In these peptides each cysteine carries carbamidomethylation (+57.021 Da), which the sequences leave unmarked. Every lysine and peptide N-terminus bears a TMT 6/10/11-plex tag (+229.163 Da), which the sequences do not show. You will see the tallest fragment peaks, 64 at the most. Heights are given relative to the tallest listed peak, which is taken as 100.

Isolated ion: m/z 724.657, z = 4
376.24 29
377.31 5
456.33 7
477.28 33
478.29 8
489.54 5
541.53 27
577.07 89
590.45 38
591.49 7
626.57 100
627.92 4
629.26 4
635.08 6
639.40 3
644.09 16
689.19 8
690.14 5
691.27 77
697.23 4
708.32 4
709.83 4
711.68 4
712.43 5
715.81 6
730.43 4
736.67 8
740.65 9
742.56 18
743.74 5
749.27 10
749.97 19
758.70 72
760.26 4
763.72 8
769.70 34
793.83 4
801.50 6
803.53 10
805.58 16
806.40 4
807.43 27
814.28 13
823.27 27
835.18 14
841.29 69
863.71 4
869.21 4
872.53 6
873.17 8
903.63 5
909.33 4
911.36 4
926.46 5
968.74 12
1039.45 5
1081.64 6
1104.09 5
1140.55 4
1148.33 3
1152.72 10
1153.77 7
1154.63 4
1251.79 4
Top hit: IITGGAPELAVEGN[+0.9840]GPVESNAVLTK
Probability correct: 90%
Modified residues: deamidation on N14; Formula: C122[13C]8H217N29[15N]2O42; Calculated mass: 2894.6006 Da; Cleavages seen: 11 of 24; Protein: Cleavage stimulation factor subunit 3 (CSTF3, Q12996); Position in protein: 658-682; Organism: Homo sapiens
Marked peaks: y1 at 376.24 | y1 13C at 377.31 | b2 at 456.33 | y2 at 477.28 | y2 13C at 478.29 | b9++ at 541.53 | b10++ at 577.07 | y3 at 590.45 | y3 13C at 591.49 | b11++ at 626.57 | y10++ at 644.09 | b12++ at 691.27 | b6 or y5-H2O at 742.56 | y13++ at 758.70 | b15++ at 805.58 | y14++ at 823.27 | y15++ at 872.53 | b17++ at 903.63 | b8 at 968.74 | b9 at 1081.64 | b10 at 1152.72 | b11 at 1251.79

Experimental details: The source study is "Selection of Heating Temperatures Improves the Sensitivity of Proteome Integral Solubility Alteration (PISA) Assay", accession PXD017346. The sample is from Homo sapiens. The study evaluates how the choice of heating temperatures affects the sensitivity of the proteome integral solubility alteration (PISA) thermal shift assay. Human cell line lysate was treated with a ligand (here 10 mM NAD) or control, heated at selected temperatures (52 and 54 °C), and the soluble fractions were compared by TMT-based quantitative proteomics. Sample conditions: material: cell line lysate. The peptides come from proteins digested with trypsin. Which instrument and fragmentation? Orbitrap Fusion and CID. The fragment scans are low resolution (about ±0.5 m/z).